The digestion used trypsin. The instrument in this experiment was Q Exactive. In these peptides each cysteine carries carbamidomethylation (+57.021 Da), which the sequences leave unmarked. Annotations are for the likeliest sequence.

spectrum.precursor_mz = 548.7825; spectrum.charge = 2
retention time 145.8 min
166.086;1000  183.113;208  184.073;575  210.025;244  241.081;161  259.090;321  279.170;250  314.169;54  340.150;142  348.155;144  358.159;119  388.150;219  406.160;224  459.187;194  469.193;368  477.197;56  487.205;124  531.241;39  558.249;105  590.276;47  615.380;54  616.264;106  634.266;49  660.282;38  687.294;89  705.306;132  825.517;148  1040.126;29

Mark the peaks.
y1 166.086
y2 279.170
b3 358.159
b4 487.205
b5 634.266
b6 705.306
b3-H2O 340.150
b4-H2O 469.193
b5-H2O 616.264
b6-H2O 687.294
internal EE-H2O 241.081
internal EE 259.090
internal EFA 348.155
internal EEF-H2O 388.150
internal EEF 406.160
internal EEFA 477.197

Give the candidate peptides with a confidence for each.
EVEEFALLF - very strong, 98%

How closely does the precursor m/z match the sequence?
+1.5 ppm, based on a calculated m/z of 548.7817.